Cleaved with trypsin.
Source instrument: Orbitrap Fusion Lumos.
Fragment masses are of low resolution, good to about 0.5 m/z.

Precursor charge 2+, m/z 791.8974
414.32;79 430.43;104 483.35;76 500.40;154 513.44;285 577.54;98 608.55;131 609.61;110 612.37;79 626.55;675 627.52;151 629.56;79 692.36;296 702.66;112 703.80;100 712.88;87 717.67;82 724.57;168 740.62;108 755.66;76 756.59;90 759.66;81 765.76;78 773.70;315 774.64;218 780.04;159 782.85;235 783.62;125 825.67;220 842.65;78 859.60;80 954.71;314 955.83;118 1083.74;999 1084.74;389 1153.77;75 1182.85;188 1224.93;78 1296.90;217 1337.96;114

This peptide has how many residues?
A total of 14 residues.

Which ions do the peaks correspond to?
430.43 [y4+] | 577.54 [y5+] | 724.57 [y6+] | 825.67 [y7+] | 954.71 [y8+] | 1083.74 [y9+] | 1182.85 [y10+] | 1296.90 [y11+] | 500.40 [b5+] | 629.56 [b6+] | 859.60 [b8+] | 1153.77 [b10+] | 1224.93 [b11+] | 1337.96 [b12+] | 483.35 [b5-NH3+] | 612.37 [b6-NH3+] | 842.65 [b8-NH3+] | 955.83 [y8+ iso1] | 1084.74 [y9+ iso1]

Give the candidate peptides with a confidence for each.
TGQNVEETFFAIAR
Match confidence: confident

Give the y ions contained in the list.
y4, y5, y6, y7, y8, y9, y10 and y11.

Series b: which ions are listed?
b5, b6, b8, b10, b11 and b12.

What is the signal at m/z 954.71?
The peak at m/z 954.71 is y8+: the last 8 residues (ETFFAIAR), charge 1+.

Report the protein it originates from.
Rab family GTPase (Rab8c-2, D8R7D3), residues 163 to 176 (other genes whose proteins hold it: 1).